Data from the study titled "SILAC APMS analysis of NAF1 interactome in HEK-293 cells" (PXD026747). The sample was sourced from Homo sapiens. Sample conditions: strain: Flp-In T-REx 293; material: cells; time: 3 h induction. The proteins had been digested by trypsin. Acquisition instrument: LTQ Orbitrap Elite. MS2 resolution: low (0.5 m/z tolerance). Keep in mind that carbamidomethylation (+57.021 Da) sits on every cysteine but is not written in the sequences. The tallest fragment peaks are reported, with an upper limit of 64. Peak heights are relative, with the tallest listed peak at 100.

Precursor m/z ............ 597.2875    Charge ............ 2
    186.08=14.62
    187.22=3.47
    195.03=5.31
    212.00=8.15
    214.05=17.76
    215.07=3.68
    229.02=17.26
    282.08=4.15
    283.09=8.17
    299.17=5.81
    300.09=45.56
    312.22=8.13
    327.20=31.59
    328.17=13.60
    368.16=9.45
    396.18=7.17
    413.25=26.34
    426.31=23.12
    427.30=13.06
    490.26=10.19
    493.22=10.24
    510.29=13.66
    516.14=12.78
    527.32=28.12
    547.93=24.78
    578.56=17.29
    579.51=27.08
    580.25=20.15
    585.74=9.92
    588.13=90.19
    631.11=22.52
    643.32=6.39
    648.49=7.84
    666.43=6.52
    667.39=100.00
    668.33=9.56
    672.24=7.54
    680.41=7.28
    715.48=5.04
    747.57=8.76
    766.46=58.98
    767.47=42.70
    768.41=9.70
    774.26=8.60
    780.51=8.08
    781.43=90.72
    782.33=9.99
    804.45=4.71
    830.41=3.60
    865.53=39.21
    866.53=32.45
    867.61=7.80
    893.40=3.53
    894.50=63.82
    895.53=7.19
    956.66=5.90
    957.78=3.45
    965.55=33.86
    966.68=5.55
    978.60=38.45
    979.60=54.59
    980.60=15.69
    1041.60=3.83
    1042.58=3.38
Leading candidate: NNALNPEEMR[Label:13C(6)]
Match confidence: 99%
Competing matches: none
Precursor mass error: +0.2 ppm
Intensity explained: 45%
Cleavages seen: 5 of 9
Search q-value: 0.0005
Protein's organism: Homo sapiens
Order not fixed by the main ion series: P6-E8, M9-R10
Matched peaks: {"667.39": "y5", "781.43": "y6", "588.13": "parent-H2O++", "894.50": "y7", "300.09": "b3", "965.55": "y8", "527.32": "b5", "413.25": "b4", "229.02": "b2", "510.29": "b5-NH3", "782.33": "y6 13C", "668.33": "y5 13C", "283.09": "b3-NH3", "312.22": "y2", "895.53": "y7 13C", "396.18": "b4-NH3", "966.68": "y8 13C", "282.08": "b3-H2O"}